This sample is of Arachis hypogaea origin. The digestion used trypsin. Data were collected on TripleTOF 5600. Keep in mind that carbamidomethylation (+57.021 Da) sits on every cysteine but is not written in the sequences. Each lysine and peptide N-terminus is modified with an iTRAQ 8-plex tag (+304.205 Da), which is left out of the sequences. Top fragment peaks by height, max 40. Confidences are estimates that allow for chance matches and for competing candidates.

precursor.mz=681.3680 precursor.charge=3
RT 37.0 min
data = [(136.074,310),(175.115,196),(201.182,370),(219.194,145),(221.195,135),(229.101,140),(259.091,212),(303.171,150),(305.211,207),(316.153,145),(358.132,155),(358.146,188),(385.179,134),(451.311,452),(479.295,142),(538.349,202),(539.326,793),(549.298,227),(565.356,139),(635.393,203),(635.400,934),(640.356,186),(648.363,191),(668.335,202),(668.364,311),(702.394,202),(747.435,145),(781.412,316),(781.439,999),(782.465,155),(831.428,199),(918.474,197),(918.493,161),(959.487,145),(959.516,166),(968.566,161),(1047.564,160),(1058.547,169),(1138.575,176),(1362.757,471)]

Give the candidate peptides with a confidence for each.
DTFLPMELGVPSK
Match confidence: 99%

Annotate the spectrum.
intact tag (305.211), y1 (451.311), y2 (538.349), y3 (635.400), a3 (640.356), b3 (668.364), b4 (781.439), b7 (1138.575)

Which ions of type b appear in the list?
b3, b4 and b7.

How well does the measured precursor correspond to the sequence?
The error is -27.3 ppm, given a calculated m/z of 681.3866.

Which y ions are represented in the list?
y1, y2 and y3.

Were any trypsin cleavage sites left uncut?
No, none.